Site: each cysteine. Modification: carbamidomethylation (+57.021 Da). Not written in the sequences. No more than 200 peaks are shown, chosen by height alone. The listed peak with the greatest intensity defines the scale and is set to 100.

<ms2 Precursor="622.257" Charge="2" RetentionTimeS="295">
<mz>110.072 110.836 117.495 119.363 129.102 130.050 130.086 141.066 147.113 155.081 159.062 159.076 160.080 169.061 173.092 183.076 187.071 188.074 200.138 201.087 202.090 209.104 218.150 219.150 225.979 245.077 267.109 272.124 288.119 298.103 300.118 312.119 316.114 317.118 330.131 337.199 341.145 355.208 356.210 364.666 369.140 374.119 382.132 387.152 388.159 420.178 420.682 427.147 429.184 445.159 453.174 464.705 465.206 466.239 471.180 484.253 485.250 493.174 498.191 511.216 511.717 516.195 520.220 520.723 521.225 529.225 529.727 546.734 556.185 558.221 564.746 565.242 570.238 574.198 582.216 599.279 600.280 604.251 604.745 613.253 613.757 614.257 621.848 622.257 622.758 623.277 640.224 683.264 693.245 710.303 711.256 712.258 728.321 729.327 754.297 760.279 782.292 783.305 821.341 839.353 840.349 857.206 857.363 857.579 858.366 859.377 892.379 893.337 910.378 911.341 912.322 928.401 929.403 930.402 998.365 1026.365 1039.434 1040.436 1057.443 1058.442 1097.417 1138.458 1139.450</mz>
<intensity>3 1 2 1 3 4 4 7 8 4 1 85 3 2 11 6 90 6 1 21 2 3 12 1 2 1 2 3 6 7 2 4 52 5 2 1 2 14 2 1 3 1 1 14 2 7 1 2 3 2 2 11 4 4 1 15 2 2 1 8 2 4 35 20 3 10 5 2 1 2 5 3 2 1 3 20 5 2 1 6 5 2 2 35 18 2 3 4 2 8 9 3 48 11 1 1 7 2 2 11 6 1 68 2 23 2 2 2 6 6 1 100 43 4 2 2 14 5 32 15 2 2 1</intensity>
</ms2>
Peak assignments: 110.072 [imm H]; 129.102 [y1-H2O]; 130.086 [y1-NH3]; 147.113 [y1]; 159.076 [a2]; 160.080 [a2 isotope]; 169.061 [b2-H2O]; 173.092 [int(AE-CO)]; 183.076 [int(AE-H2O)]; 187.071 [b2]; 188.074 [b2 isotope]; 200.138 [y2-H2O]; 201.087 [int(AE)]; 202.090 [int(AE) isotope]; 209.104 [int(HA)]; 218.150 [y2]; 245.077 [int(ED)]; 267.109 [int(EH)]; 272.124 [int(AEA)]; 288.119 [a3]; 298.103 [b3-H2O]; 312.119 [int(EAE-H2O)]; 316.114 [b3]; 317.118 [b3 isotope]; 330.131 [int(EAE)]; 337.199 [y3-H2O]; 355.208 [y3]; 356.210 [y3 isotope]; 364.666 [y6++]; 369.140 [b4-H2O]; 374.119 [int(EED)]; 387.152 [b4]; 388.159 [b4 isotope]; 420.178 [y7-H2O++]; 420.682 [y7-H2O++ isotope]; 429.184 [y7++]; 445.159 [int(AEED)]; 453.174 [int(DEHA)]; 464.705 [y8++]; 465.206 [y8++ isotope]; 466.239 [y4-H2O]; 484.253 [y4]; 516.195 [b5]; 520.220 [y9-H2O++]; 520.723 [y9-H2O++ isotope]; 521.225 [y9-H2O++ 2nd isotope]; 529.225 [y9++]; 529.727 [y9++ isotope]; 564.746 [y10++]; 599.279 [y5]; 600.280 [y5 isotope]; 613.253 [precursor-H2O++]; 613.757 [precursor-H2O++ isotope]; 614.257 [precursor-H2O++ 2nd isotope]; 622.257 [precursor++]; 622.758 [precursor++ isotope]; 728.321 [y6]; 729.327 [y6 isotope]; 839.353 [y7-H2O]; 840.349 [y7-H2O isotope]; 857.363 [y7]; 858.366 [y7 isotope]; 859.377 [y7 2nd isotope]; 928.401 [y8]; 929.403 [y8 isotope]; 930.402 [y8 2nd isotope]; 998.365 [a9]; 1026.365 [b9]; 1039.434 [y9-H2O]; 1040.436 [y9-H2O isotope]; 1057.443 [y9]; 1058.442 [y9 isotope]
Ranking: {"DAEAEEDEHAK": 0.99}
Modified residues: none
Chemical formula: C49H74N14O24
Matched intensity: 88%
Cleavages seen: 10 of 10
Precursor neutral mass: 1242.499 Da

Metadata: The sample material stems from Scophthalmus maximus. Protein digestion was performed with trypsin. MS/MS on Q Exactive HF, fragmentation by HCD.